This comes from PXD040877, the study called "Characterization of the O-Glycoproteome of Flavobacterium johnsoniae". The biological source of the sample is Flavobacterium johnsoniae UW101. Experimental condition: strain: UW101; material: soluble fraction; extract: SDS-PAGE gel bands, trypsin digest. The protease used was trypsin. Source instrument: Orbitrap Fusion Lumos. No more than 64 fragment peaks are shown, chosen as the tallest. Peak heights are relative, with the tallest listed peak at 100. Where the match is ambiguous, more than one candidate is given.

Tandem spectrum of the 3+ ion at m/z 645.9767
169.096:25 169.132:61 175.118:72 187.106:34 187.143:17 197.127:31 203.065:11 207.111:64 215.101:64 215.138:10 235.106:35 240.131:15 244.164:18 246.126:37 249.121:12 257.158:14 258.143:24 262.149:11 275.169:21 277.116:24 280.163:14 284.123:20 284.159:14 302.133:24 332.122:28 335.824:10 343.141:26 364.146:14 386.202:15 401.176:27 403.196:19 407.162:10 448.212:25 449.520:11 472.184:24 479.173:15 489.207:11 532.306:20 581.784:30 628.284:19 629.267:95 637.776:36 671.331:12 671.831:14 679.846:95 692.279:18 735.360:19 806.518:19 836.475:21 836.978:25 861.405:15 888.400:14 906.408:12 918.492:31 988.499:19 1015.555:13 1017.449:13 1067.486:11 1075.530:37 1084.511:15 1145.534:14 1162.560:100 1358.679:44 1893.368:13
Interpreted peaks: 275.169: y2 +QK; 532.306: y4 +KE; 988.499: y8; 1075.530: y9 +S; 1162.560: y10 +S; 581.784: y10^2; 1358.679: y12 +PV; 679.846: y12^2; 215.101: b2 +VD; 302.133: b3 +S; 257.158: y2-18; 258.143: y2-17; 386.202: y3-18; 1145.534: y10-17; 671.331: y12-17^2; 735.360: y13-18^2; 284.123: b3-18; 187.106: a2; 284.159: int(PVS); 364.146: int(SFE); 479.173: int(DSFE); 671.831: y12-17^2 13C
Top candidate: VDSFEPVSSNNDLKEQK - high
Modifications: none; Elemental formula: C82H130N22O32; Monoisotopic mass: 1934.9222 Da; Bonds covered: 8 of 16; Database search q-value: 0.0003; Protein match: Uncharacterized protein (Fjoh_0587, A5FMF0)